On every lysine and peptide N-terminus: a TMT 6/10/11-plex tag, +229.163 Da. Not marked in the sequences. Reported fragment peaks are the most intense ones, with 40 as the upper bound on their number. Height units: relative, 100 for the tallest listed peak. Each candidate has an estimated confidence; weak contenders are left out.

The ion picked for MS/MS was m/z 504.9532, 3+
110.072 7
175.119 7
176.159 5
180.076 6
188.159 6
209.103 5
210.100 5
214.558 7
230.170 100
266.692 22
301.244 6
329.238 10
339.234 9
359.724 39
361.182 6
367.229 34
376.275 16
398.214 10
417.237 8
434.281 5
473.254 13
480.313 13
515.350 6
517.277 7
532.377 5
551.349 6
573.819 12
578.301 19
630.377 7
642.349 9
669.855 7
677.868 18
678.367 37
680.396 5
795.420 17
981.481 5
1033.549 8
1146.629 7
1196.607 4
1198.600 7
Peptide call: HIAEDADRK, 99%
Modifications: only the fixed ones; Monoisotopic mass: 1511.8462 Da; Mass error: -5.6 ppm; Explained intensity: 65%; Protein match: Tropomyosin 1 (TPM1, A0A3Q2GX84); Location: 117-125; Organism: Equus caballus; Observed mass: 1511.838 Da
Fragment assignments:
- 230.170: cleaved tag
- 359.724: y4 2+
- 367.229: b1
- 266.692: y2 2+
- 795.420: b5
- 376.275: y1
- 480.313: b2
- 573.819: y8 2+
- 398.214: b5 2+
- 339.234: a1
- 417.237: y5 2+
- 1033.549: y7
- 1146.629: y8
- 110.072: Imm-H
- 630.377: y3-NH3
- 517.277: y7 2+
- 551.349: b3
- 515.350: y2-NH3
- 680.396: b4
- 981.481: b7
- 532.377: y2

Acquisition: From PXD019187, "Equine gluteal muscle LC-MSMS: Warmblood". Species sampled: Equus caballus. The sample: strain: Warmblood; material: gluteus medius muscle; mixed groups: myofibrillar myopathy and control horses in one TMT10 set; extract: RIPA buffer protein extract, tryptic peptides. The peptides come from proteins digested with trypsin. Measured on Q Exactive HF.